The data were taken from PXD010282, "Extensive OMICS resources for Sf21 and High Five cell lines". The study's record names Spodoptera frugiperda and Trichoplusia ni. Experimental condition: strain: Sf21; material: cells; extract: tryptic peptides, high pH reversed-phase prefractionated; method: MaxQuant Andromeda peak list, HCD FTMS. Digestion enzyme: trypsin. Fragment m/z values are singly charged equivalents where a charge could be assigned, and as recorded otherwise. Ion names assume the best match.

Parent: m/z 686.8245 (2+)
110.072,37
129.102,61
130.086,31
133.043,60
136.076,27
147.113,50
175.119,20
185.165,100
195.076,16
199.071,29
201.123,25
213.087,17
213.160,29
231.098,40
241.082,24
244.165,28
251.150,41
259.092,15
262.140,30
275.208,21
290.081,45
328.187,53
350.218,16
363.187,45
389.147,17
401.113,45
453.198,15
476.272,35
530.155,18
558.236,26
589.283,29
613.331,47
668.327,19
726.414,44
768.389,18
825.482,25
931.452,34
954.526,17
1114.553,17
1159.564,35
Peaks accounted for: 147.113 [y1 +K]; 262.140 [y2 +D]; 363.187 [y3 +T]; 476.272 [y4 +L]; 613.331 [y5 +H]; 726.414 [y6 +L]; 825.482 [y7 +V]; 954.526 [y8 +E]; 1114.553 [y9 +C(cam)]; 259.092 [b2 +EE]; 129.102 [y1-H2O]; 130.086 [y1-NH3]; 241.082 [b2-H2O]; 401.113 [b3-H2O]; 530.155 [b4-H2O]; 231.098 [a2]; 185.165 [int(VL-CO)]; 213.160 [int(VL)]; 251.150 [int(LH)]; 290.081 [int(EC(cam))]; 350.218 [int(VLH)]; 389.147 [int(C(cam)EV)]; 110.072 [imm. H]; 133.043 [imm. C(cam)]
Proposed peptide: EEC(cam)EVLHLTDK, almost certain, 99%
Backbone bonds with an ion: 9 of 10 | Source protein: Phosphotransferase (LOC118276330, A0A9R0EDS2) | Residues: 12-22 | Neutral mass: 1371.634 Da